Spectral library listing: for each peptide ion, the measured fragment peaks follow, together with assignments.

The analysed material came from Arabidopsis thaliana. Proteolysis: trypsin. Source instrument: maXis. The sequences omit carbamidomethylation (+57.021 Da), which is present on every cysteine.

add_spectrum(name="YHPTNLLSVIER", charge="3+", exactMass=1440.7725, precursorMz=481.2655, peaks={
    203.119: 56,
    227.138: 65,
    228.113: 73,
    273.132: (46, "a2"),
    287.134: (44, "y2-NH3"),
    288.205: 57,
    295.140: (59, "int(PTN-H2O)"),
    300.196: 44,
    301.130: (214, "b2"),
    313.150: (148, "int(PTN)"),
    330.180: 48,
    352.121: 65,
    352.162: 62,
    398.240: 132,
    400.214: (54, "y3-NH3"),
    400.267: 53,
    417.218: 43,
    417.246: (167, "y3"),
    426.236: (189, "int(PTNL)"),
    429.181: 59,
    449.208: 44,
    478.233: 50,
    513.352: 104,
    516.316: (182, "y4"),
    548.275: 48,
    577.302: 43,
    585.278: (68, "a5"),
    595.264: (123, "b5-H2O"),
    600.380: 211,
    603.344: (1000, "y5"),
    613.276: (161, "b5"),
    641.338: 79,
    698.361: (80, "a6"),
    706.358: 76,
    708.346: (67, "b6-H2O"),
    711.406: 86,
    716.428: (129, "y6"),
    726.355: (355, "b6"),
    729.425: 427,
    828.489: 64
})
Probability: 99%

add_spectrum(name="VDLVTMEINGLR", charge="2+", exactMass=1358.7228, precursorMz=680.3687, peaks={
    215.102: (39, "b2"),
    215.138: 33,
    217.100: 37,
    229.118: (38, "int(DL)"),
    314.128: 33,
    314.204: (39, "int(LVT)"),
    328.186: (326, "b3"),
    345.220: (33, "y3"),
    372.259: 48,
    381.247: 56,
    411.222: 50,
    429.229: 45,
    434.171: 31,
    459.268: (46, "y4"),
    474.212: 32,
    475.187: 30,
    510.288: (45, "b5-H2O"),
    529.236: 27,
    546.298: 29,
    572.348: (128, "y5"),
    662.350: 43,
    683.374: 47,
    689.316: 29,
    690.388: 63,
    701.393: (272, "y6"),
    758.407: 30,
    786.396: 30,
    791.405: 37,
    803.489: 27,
    832.432: (267, "y7"),
    849.438: 99,
    890.456: 32,
    915.467: (32, "y8-H2O"),
    933.481: (1000, "y8"),
    986.465: 48,
    1032.548: (259, "y9"),
    1120.555: 32,
    1144.567: 29,
    1145.630: (59, "y10"),
    1261.669: 27
})
Probability: 99%